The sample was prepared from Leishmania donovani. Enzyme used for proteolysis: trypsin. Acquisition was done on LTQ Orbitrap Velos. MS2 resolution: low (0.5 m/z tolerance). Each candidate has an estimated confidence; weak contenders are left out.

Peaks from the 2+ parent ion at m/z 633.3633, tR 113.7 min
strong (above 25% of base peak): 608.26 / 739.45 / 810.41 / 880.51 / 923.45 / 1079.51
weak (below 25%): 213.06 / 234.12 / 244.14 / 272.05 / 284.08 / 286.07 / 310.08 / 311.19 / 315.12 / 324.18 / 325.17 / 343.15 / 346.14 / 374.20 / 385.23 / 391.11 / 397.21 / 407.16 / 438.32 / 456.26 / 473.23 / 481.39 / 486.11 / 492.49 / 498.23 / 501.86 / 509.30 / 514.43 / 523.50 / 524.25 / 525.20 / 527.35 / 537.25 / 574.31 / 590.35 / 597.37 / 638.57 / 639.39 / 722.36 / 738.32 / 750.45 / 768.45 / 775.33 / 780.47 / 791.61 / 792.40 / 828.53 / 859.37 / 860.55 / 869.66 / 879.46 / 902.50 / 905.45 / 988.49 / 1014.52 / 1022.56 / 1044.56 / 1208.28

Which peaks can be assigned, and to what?
234.12 y2 +SK; 397.21 y3 +Y; 498.23 y4 +T; 739.45 y6 +LQ; 810.41 y7 +A; 923.45 y8 +L; 1022.56 y9 +V; 1079.51 y10 +G; 244.14 b3 +SVG; 343.15 b4 +V; 456.26 b5 +L; 527.35 b6 +A; 768.45 b8 +LQ; 608.26 y5-H2O; 722.36 y6-NH3; 792.40 y7-H2O; 905.45 y8-H2O; 325.17 b4-H2O; 438.32 b5-H2O; 509.30 b6-H2O; 750.45 b8-H2O; 1014.52 b10-H2O; 315.12 a4

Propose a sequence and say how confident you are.
SVGVLALQTYSK
Estimated confidence: 0.99